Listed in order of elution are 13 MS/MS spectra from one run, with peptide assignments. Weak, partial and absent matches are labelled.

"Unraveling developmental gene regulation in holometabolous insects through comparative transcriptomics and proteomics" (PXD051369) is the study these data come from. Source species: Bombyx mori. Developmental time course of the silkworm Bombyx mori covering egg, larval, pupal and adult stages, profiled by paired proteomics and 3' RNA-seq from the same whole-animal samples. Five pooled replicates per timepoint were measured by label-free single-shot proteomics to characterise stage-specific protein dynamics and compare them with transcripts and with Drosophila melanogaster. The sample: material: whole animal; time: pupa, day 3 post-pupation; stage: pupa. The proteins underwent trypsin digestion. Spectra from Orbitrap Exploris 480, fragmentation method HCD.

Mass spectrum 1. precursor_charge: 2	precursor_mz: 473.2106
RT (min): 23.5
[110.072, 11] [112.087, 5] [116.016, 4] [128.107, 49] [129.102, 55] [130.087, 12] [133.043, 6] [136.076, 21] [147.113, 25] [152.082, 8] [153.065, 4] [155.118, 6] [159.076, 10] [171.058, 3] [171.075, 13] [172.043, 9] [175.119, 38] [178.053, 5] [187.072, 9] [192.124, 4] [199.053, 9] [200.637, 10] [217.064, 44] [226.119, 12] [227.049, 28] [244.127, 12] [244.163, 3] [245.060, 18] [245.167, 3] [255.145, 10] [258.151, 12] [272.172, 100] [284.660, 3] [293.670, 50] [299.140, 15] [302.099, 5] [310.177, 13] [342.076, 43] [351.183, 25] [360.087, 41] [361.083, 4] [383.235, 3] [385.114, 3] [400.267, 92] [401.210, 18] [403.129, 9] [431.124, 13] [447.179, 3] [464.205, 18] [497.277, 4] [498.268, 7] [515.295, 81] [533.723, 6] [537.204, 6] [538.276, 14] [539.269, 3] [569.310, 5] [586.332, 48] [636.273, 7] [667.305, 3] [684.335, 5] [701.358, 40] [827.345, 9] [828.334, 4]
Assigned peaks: 112.087 -> R-NH3 immonium; 116.016 -> a1; 159.076 -> int DA-CO; 175.119 -> y1; 187.072 -> int DA; 217.064 -> a2; 227.049 -> b2-H2O; 244.127 -> int DK; 245.060 -> b2; 255.145 -> y2-NH3; 258.151 -> y4²⁺; 272.172 -> y2; 293.670 -> y5²⁺; 302.099 -> int DAD; 342.076 -> b3-H2O; 351.183 -> y6²⁺; 360.087 -> b3; 400.267 -> y3; 403.129 -> a4; 431.124 -> b4; 464.205 -> precursor-H2O²⁺; 498.268 -> y4-NH3; 515.295 -> y4; 569.310 -> y5-NH3; 586.332 -> y5; 684.335 -> y6-NH3; 701.358 -> y6
Proposed peptide: C[Pyro-carbamidomethyl]TDADKPR
Assignment confidence: fair, 75%
Not ruled out: something unlisted (speculative, 25%)

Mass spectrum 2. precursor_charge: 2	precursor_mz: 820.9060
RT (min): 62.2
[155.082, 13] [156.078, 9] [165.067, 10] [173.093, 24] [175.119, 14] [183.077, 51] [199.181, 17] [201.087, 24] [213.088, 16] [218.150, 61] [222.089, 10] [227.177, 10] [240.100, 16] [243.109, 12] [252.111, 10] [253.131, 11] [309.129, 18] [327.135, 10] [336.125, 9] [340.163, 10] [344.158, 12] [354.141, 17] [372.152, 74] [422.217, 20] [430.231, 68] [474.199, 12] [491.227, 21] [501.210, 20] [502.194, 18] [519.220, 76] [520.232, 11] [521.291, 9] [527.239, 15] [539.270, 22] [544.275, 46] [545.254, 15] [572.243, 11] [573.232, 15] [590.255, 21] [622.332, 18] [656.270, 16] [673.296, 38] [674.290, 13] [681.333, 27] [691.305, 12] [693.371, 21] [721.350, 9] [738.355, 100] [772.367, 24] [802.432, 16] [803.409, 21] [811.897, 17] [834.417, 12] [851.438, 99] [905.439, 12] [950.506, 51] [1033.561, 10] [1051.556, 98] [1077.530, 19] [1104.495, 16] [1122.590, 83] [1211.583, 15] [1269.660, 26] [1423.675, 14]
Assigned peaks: 173.093 -> a2; 183.077 -> b2-H2O; 201.087 -> b2; 213.088 -> int PD; 218.150 -> y2; 240.100 -> b3-H2O; 252.111 -> int HN; 309.129 -> int GHN; 344.158 -> a4; 354.141 -> b4-H2O; 372.152 -> b4; 422.217 -> int IGHN; 430.231 -> y4; 491.227 -> a5; 501.210 -> b5-H2O; 502.194 -> b5-NH3; 519.220 -> b5; 544.275 -> y5; 572.243 -> b6-H2O; 573.232 -> b6-NH3; 590.255 -> b6; 673.296 -> b7-H2O; 681.333 -> y6; 691.305 -> b7; 738.355 -> y7; 772.367 -> b8-H2O; 811.897 -> precursor-H2O²⁺; 834.417 -> y8-NH3; 851.438 -> y8; 950.506 -> y9; 1051.556 -> y10; 1122.590 -> y11; 1211.583 -> b12; 1269.660 -> y12; 1423.675 -> b14
Proposed peptide: [Acetyl]-ASGNFATVIGHNPDAK
Assignment confidence: tentative, 60%
Not ruled out: something unlisted (tentative, 40%)

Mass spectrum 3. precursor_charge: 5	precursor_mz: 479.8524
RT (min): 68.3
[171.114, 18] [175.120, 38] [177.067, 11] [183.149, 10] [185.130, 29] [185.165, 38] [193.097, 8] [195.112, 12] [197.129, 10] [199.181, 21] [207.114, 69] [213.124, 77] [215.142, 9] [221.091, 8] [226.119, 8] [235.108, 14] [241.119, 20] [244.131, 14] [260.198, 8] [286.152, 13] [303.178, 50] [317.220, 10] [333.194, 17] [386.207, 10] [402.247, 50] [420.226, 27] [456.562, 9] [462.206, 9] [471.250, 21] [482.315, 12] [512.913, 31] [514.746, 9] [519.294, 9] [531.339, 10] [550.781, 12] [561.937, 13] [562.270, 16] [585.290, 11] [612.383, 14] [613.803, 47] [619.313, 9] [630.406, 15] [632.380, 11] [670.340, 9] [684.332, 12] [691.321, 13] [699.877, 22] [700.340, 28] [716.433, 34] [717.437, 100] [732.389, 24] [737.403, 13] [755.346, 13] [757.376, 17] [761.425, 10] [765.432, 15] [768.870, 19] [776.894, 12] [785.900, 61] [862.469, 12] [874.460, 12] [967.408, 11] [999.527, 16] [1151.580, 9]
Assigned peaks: 171.114 -> b2; 175.120 -> y1; 286.152 -> y2-NH3; 303.178 -> y2; 402.247 -> y3; 512.913 -> b14³⁺; 514.746 -> b10²⁺; 561.937 -> b15³⁺; 562.270 -> b15³⁺+i; 612.383 -> y5; 700.340 -> b13²⁺; 768.870 -> b14²⁺
Proposed peptide: AVAEHHSPQALEEHFVPLVQR picked at isotope +1
Assignment confidence: good, 90%
Calculated monoisotopic mass: 2393.2240 Da
Bond coverage: 9 of 20

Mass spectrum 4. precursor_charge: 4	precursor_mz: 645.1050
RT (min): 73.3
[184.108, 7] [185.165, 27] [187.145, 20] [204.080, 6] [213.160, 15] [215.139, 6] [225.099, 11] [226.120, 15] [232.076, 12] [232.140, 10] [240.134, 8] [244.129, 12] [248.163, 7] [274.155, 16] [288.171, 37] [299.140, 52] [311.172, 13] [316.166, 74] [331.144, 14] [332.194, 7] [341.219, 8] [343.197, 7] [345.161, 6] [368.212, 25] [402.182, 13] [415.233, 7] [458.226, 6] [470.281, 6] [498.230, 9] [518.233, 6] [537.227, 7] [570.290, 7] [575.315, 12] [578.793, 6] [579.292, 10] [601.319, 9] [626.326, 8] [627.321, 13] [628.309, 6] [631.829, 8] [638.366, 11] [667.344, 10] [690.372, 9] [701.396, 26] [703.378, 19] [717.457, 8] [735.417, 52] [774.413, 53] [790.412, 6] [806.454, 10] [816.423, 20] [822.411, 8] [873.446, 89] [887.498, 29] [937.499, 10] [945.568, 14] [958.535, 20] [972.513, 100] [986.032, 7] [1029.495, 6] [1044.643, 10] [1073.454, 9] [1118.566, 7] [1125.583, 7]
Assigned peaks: 185.165 -> a2; 213.160 -> b2; 311.172 -> y6-NH3²⁺; 341.219 -> b3; 368.212 -> y7²⁺; 638.366 -> y6; 735.417 -> y7; 806.454 -> y8; 937.499 -> y17²⁺; 986.032 -> y18²⁺
Proposed peptide: LVQPAPPPPHNPFLQHAPPAPPTR picked at isotope +1
Assignment confidence: good, 90%
Calculated monoisotopic mass: 2575.3812 Da
Bond coverage: 7 of 23
Species: Bombyx mori

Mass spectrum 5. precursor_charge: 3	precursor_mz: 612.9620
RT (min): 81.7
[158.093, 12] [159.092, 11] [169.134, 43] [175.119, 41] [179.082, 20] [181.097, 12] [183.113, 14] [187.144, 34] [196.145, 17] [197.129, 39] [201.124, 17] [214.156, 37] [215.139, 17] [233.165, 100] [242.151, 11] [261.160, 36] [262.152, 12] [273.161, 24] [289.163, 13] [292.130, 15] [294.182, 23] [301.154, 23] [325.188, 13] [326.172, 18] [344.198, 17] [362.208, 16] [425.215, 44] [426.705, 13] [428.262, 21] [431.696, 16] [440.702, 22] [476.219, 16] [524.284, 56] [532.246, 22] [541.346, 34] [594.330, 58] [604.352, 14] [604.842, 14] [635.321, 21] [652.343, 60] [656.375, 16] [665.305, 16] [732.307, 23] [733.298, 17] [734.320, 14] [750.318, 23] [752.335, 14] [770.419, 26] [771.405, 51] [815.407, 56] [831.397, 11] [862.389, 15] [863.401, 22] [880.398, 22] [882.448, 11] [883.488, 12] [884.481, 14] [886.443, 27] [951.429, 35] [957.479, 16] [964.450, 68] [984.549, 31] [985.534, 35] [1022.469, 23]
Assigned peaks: 158.093 -> y1-NH3; 159.092 -> W immonium; 175.119 -> y1; 262.152 -> y2; 425.215 -> y3; 431.696 -> b7-H2O²⁺; 440.702 -> b7²⁺; 476.219 -> b8²⁺; 524.284 -> y4; 635.321 -> y5-NH3; 652.343 -> y5; 665.305 -> b5; 734.320 -> b6-H2O; 752.335 -> b6; 815.407 -> y6; 862.389 -> b7-H2O; 880.398 -> b7; 886.443 -> y7; 951.429 -> b8; 957.479 -> y8; 1022.469 -> b9
Proposed peptide: [Acetyl]-LWGHESQAAYQVYSR
Assignment confidence: fair, 65%
Not ruled out: something unlisted (speculative, 35%)

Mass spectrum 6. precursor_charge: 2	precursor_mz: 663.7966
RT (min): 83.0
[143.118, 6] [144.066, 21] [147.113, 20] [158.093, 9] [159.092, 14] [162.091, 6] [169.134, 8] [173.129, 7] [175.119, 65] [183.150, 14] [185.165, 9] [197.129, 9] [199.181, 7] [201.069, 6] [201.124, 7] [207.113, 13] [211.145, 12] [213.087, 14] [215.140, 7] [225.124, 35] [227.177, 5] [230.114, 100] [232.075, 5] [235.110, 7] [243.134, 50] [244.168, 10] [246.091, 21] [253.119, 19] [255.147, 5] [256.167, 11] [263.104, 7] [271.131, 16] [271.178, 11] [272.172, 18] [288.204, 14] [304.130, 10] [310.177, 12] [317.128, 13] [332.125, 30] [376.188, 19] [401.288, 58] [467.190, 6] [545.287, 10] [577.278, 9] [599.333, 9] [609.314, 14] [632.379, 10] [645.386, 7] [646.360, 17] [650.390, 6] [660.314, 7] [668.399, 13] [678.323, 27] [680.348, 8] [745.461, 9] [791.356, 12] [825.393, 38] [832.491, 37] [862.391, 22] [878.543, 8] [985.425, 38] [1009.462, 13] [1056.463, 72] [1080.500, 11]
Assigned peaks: 158.093 -> y1-NH3; 175.119 -> y1; 246.091 -> b2; 255.147 -> y2-NH3; 272.172 -> y2; 317.128 -> b3; 545.287 -> y4; 660.314 -> y5; 791.356 -> y6; 862.391 -> y7; 1009.462 -> y8; 1080.500 -> y9
Proposed peptide: MNAFAMDC[Carbamidomethyl]IPR picked at isotope +1
Assignment confidence: firm, 99%
Calculated monoisotopic mass: 1324.5726 Da
Bond coverage: 8 of 10

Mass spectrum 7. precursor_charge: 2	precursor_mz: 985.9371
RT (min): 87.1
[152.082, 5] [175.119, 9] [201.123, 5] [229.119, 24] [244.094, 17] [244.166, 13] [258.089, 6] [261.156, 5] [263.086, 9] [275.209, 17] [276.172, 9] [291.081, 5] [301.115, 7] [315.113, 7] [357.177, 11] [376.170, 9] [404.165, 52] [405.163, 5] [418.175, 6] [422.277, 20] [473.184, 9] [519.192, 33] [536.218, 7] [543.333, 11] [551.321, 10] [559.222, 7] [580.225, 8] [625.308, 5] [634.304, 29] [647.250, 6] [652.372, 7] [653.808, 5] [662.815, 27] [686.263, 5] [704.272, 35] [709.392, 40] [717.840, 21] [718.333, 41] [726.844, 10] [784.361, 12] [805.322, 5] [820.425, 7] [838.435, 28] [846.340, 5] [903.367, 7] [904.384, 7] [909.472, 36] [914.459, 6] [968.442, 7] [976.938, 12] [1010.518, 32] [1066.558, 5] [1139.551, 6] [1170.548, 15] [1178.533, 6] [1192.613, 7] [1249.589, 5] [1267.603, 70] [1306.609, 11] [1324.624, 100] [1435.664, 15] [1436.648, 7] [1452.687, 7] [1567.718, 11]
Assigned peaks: 201.123 -> int LD-CO; 229.119 -> int LD; 244.094 -> int DQ; 263.086 -> a2; 275.209 -> y2; 276.172 -> int FK; 291.081 -> b2; 301.115 -> int DQG; 315.113 -> int GPC[Carbamidomethyl]; 357.177 -> int LDQ; 376.170 -> a3; 404.165 -> b3; 422.277 -> y3; 519.192 -> b4; 551.321 -> y4; 559.222 -> int PC[Carbamidomethyl]TAE; 634.304 -> y11²⁺; 647.250 -> b5; 652.372 -> y5; 653.808 -> y12-H2O²⁺; 662.815 -> y12²⁺; 686.263 -> b6-H2O; 704.272 -> b6; 709.392 -> y6; 717.840 -> y13-H2O²⁺; 718.333 -> y13-NH3²⁺; 726.844 -> y13²⁺; 784.361 -> y14²⁺; 820.425 -> y7-H2O; 838.435 -> y7; 909.472 -> y8; 976.938 -> precursor-H2O²⁺; 1010.518 -> y9; 1170.548 -> y10; 1249.589 -> y11-H2O; 1267.603 -> y11; 1306.609 -> y12-H2O; 1324.624 -> y12; 1435.664 -> y13-NH3; 1452.687 -> y13; 1567.718 -> y14
Proposed peptide: C[Pyro-carbamidomethyl]FLDQGPC[Carbamidomethyl]TAEGTEFKK
Assignment confidence: fair, 75%
Not ruled out: something unlisted (speculative, 25%)

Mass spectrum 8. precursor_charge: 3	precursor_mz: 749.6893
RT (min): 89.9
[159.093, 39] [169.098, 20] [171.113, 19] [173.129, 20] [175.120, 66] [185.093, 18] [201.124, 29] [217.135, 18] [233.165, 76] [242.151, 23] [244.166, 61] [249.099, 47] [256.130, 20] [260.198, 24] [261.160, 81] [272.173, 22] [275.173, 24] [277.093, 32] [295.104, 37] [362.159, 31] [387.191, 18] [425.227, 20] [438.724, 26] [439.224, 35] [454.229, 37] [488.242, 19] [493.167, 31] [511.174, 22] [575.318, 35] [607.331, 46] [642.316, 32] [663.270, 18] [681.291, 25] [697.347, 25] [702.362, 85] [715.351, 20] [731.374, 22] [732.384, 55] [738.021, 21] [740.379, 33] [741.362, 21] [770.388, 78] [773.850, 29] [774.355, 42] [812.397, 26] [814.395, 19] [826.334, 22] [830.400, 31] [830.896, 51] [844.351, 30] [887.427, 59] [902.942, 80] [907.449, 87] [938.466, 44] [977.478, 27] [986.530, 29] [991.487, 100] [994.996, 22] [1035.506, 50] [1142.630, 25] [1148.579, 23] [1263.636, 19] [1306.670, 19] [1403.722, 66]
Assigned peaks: 175.120 -> y1; 256.130 -> int PSA; 277.093 -> b2-H2O; 295.104 -> b2; 387.191 -> int TDIG; 454.229 -> y7²⁺; 493.167 -> b4-H2O; 511.174 -> b4; 607.331 -> y5; 663.270 -> b6-H2O; 681.291 -> b6; 697.347 -> y18³⁺; 702.362 -> y12²⁺; 770.388 -> y6; 812.397 -> y14²⁺; 826.334 -> b7-H2O; 844.351 -> b7; 907.449 -> y7; 1035.506 -> y8; 1148.579 -> y9; 1306.670 -> y11; 1403.722 -> y12
Proposed peptide: [Acetyl]-DHTDIGYPSALQHYMTTVR
Assignment confidence: good, 90%
Calculated monoisotopic mass: 2246.0426 Da
Bond coverage: 13 of 18
Species: Bombyx mori

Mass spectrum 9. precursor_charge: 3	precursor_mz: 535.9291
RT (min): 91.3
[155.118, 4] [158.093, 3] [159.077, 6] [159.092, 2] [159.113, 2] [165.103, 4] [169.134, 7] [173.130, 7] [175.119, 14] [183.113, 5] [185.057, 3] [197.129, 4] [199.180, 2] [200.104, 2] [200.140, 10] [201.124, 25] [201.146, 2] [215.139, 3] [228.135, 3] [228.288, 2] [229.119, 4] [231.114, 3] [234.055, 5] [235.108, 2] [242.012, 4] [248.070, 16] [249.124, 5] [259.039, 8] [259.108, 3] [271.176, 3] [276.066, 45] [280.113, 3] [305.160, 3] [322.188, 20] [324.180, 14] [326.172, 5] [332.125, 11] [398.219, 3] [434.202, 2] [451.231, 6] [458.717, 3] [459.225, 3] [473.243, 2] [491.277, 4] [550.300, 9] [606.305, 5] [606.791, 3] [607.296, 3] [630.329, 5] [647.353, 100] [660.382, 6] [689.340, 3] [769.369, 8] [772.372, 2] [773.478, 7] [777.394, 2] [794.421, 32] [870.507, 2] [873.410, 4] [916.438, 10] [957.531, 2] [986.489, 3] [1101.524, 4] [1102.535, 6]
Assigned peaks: 158.093 -> y1-NH3; 175.119 -> y1; 200.140 -> a2; 228.135 -> b2; 491.277 -> y3; 606.305 -> y4; 769.369 -> y5; 916.438 -> y6; 1102.535 -> y8
Proposed peptide: NLEFSVFYDK[Carbamidomethyl]MR
Assignment confidence: speculative, 35%
Not ruled out: something unlisted (fair, 65%)

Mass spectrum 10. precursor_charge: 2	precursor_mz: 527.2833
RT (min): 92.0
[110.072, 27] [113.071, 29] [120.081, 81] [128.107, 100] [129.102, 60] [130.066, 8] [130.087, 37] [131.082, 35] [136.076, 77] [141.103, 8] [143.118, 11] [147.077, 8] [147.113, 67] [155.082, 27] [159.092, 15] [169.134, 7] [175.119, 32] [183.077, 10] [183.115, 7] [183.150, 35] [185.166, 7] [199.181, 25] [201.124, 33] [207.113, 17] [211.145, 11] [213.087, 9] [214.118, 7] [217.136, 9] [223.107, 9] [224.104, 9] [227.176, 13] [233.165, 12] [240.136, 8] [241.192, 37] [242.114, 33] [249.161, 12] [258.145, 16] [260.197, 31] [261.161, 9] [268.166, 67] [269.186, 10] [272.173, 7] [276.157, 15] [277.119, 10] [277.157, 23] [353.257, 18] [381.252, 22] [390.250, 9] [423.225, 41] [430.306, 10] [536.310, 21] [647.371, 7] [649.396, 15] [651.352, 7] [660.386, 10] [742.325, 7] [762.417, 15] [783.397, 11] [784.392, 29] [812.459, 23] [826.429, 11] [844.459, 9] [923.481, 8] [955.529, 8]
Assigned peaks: 120.081 -> F immonium; 129.102 -> y1-H2O; 130.087 -> y1-NH3; 136.076 -> Y immonium; 147.113 -> y1; 214.118 -> a2; 224.104 -> b2-H2O; 242.114 -> b2; 258.145 -> y2-H2O; 276.157 -> y2; 423.225 -> y3; 536.310 -> y4; 649.396 -> y5; 812.459 -> y6
Proposed peptide: [Acetyl]-AQYLIFEK
Assignment confidence: good, 90%
Calculated monoisotopic mass: 1052.5542 Da
Bond coverage: 6 of 7

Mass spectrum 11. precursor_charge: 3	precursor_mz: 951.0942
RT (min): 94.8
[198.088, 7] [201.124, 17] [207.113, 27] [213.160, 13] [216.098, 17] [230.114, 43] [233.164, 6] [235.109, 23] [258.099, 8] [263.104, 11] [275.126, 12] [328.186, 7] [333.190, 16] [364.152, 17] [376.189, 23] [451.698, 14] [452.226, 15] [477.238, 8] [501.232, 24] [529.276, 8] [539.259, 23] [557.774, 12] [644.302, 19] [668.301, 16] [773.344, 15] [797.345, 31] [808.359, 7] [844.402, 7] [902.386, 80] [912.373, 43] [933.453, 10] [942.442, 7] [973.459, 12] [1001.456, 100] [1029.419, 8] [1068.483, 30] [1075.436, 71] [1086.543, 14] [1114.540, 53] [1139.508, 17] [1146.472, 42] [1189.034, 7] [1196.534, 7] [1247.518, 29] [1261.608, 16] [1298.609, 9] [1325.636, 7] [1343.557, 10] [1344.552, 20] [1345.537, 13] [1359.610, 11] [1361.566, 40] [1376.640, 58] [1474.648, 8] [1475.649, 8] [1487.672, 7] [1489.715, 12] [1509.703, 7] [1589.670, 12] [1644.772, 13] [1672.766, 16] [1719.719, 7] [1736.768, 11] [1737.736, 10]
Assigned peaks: 198.088 -> int NT-H2O; 207.113 -> int AY-CO; 213.160 -> int VI; 216.098 -> int NT; 235.109 -> int AY; 263.104 -> int FD; 376.189 -> int IFD; 451.698 -> b8²⁺; 452.226 -> y4; 501.232 -> b9²⁺; 529.276 -> b5; 539.259 -> y5; 557.774 -> b10²⁺; 644.302 -> b6; 668.301 -> y6; 773.344 -> b7; 797.345 -> y7; 844.402 -> b15-NH3²⁺; 902.386 -> b8; 912.373 -> y8; 973.459 -> a9; 1001.456 -> b9; 1075.436 -> y9; 1086.543 -> a10; 1114.540 -> b10; 1146.472 -> y10; 1247.518 -> y11; 1261.608 -> b11; 1343.557 -> y12-H2O; 1344.552 -> y12-H2O+i; 1359.610 -> b12-NH3; 1361.566 -> y12; 1376.640 -> b12; 1474.648 -> y13; 1475.649 -> y13+i; 1489.715 -> b13; 1589.670 -> y14; 1719.719 -> y15-NH3
Proposed peptide: RVASDDEEVIFDINTAYDEESGGYR picked at isotope +1
Assignment confidence: firm, 99%
Calculated monoisotopic mass: 2849.2628 Da
Bond coverage: 17 of 24

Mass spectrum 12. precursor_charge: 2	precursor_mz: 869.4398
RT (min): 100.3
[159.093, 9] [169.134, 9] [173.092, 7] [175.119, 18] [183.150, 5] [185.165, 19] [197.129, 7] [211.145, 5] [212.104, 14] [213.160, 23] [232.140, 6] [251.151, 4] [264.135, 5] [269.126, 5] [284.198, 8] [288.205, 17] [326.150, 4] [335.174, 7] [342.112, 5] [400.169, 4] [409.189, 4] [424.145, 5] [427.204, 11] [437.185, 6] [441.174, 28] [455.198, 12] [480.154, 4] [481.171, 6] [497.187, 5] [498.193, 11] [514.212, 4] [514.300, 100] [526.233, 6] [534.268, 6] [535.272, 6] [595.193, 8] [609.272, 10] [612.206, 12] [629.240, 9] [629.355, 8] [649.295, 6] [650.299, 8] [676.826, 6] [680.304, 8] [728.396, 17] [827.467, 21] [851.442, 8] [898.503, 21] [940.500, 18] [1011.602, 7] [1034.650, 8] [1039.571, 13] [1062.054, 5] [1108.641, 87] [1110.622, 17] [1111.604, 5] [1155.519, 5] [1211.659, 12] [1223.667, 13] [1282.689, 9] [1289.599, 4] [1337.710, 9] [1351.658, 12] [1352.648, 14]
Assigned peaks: 175.119 -> y1; 183.150 -> int PL-CO; 211.145 -> int PL; 212.104 -> int PN; 269.126 -> int GPN; 284.198 -> int LAV; 288.205 -> y2; 326.150 -> int PNN; 400.169 -> b4; 441.174 -> int PNND; 497.187 -> b5-NH3; 514.212 -> b5; 514.300 -> y4; 612.206 -> b6-NH3; 629.240 -> b6; 728.396 -> y6; 827.467 -> y7; 898.503 -> y8; 1108.641 -> y10; 1223.667 -> y11; 1337.710 -> y12
Proposed peptide: MGPNNDPLAVVDPELR picked at isotope +1
Assignment confidence: firm, 99%
Calculated monoisotopic mass: 1735.8563 Da
Bond coverage: 9 of 15
Species: Bombyx mori

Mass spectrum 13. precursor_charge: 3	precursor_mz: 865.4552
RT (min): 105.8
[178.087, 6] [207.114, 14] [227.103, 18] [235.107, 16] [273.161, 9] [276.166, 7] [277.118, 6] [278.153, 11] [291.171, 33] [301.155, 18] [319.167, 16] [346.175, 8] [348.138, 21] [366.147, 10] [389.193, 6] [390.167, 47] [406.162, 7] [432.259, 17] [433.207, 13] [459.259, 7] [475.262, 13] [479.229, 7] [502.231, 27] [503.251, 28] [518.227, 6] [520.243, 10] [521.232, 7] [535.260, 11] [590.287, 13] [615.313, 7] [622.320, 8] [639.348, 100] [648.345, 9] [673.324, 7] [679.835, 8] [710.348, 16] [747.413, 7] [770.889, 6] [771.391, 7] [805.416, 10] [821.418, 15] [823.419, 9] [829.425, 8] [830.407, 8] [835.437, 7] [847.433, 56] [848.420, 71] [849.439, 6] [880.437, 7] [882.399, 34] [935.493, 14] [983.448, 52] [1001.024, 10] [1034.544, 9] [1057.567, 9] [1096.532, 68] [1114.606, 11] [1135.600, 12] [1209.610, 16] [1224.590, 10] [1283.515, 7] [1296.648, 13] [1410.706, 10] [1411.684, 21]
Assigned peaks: 207.114 -> a2; 235.107 -> b2; 278.153 -> y2; 348.138 -> b3-H2O; 366.147 -> b3; 390.167 -> y3-NH3; 479.229 -> b4; 502.231 -> int IQEM; 518.227 -> y4-NH3; 535.260 -> y4; 622.320 -> b10²⁺; 648.345 -> y5; 679.835 -> b11²⁺; 747.413 -> y6; 770.889 -> b13-H2O²⁺; 771.391 -> b13-NH3²⁺; 829.425 -> b14²⁺; 849.439 -> y15²⁺; 935.493 -> y8; 1001.024 -> y17²⁺; 1034.544 -> y9; 1057.567 -> y18²⁺; 1135.600 -> y10
Proposed peptide: FSMLIFRPHNDVTVSTVIQEMK picked at isotope +2
Assignment confidence: firm, 99%
Calculated monoisotopic mass: 2591.3240 Da
Bond coverage: 14 of 21
Species: Bombyx mori